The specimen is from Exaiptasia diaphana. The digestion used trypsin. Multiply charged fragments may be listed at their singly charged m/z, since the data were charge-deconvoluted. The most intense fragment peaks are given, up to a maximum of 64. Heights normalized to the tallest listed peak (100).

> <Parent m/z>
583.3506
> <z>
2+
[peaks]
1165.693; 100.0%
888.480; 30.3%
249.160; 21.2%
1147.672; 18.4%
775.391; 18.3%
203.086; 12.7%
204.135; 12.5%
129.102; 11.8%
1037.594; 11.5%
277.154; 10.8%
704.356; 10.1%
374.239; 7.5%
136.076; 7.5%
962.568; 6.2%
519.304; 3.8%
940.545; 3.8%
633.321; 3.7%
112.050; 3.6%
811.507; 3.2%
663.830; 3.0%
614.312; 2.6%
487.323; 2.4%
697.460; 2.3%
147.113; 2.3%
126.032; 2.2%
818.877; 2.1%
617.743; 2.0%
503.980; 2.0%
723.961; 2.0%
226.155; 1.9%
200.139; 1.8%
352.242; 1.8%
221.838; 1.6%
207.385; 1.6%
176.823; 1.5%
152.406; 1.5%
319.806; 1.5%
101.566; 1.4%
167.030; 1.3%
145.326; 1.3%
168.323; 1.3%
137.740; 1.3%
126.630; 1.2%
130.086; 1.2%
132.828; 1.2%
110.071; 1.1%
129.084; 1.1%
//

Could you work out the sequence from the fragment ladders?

Precursor m/z = 583.3506, charge = 2+, neutral mass = 1164.687 Da.

Take water plus a proton (19.018) as the start and read the y series from the C-terminus:
y1 147.113: +128.095 = K
y2 204.135: +57.022 = G
y4 374.239: +170.104 = a gap, perhaps A + V, or G + L/I
y5 487.323: +113.084 = L/I
y7 697.460: +210.137 = a gap, perhaps L/I + P
y8 811.507: +114.047 = N
y9 940.545: +129.038 = E
y10 1037.594: +97.049 = P
Beyond the last y ion, up to the whole peptide (MH+): 128.10 = K

b series, N-terminal residue first, counted from a proton (1.007):
b2 226.155: +225.148 = a gap, perhaps K + P
b(n) 962.568: +736.413 = an open gap
Beyond the last b ion, up to the whole peptide (MH+, less water): 185.12 = a gap, perhaps G + K

Sequence with mass gaps: KPEN[gap 210.137]L[gap 170.104]GK. L is written for L/I.

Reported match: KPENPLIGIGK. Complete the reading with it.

210.137 = PL (calculated 210.137)
170.104 = GI (calculated 170.106)
The whole peptide comes to 1164.687 Da, against 1164.687 measured.

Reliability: 0.99
Peak labels: 147.113 -> y1 +K | 204.135 -> y2 +G | 374.239 -> y4 +GI | 487.323 -> y5 +I | 697.460 -> y7 +PL | 811.507 -> y8 +N | 940.545 -> y9 +E | 1037.594 -> y10 +P | 519.304 -> y10 2+ | 226.155 -> b2 +KP | 962.568 -> b9 | 129.102 -> y1-H2O | 130.086 -> y1-NH3 | 1165.693 -> parent